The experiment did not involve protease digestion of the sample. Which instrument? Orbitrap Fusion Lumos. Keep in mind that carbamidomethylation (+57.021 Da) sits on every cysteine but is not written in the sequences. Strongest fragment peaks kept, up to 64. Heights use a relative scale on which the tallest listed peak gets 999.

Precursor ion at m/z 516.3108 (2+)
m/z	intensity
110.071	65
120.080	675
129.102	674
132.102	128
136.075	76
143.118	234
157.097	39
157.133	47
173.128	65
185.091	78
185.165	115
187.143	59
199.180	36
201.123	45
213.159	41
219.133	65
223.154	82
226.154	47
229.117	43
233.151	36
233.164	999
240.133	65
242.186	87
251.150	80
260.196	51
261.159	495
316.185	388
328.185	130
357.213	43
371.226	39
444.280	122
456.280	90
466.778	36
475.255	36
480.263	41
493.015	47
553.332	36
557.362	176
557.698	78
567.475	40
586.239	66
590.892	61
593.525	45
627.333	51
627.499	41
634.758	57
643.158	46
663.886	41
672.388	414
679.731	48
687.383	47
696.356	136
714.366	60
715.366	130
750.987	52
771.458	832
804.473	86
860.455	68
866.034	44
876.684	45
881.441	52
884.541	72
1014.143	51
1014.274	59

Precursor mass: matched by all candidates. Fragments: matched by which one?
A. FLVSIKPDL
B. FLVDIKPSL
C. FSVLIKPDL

Choice B, FLVDIKPSL. Matched b and y ion counts: 5 for A, 10 for B and 2 for C.

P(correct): 0.99
Peak identities: 120.080 -> imm F; 132.102 -> y(1); 157.097 -> internal PS-CO; 185.091 -> internal PS; 185.165 -> internal LV-CO; 201.123 -> y(2)-H2O; 213.159 -> internal LV; 219.133 -> y(2); 226.154 -> internal KP; 229.117 -> internal DI; 233.164 -> a(2); 242.186 -> internal IK; 261.159 -> b(2); 316.185 -> y(3); 328.185 -> y(6)-NH3++; 357.213 -> internal DIK; 444.280 -> y(4); 456.280 -> internal VDIK; 475.255 -> b(4); 557.362 -> y(5); 672.388 -> y(6); 771.458 -> y(7); 884.541 -> y(8)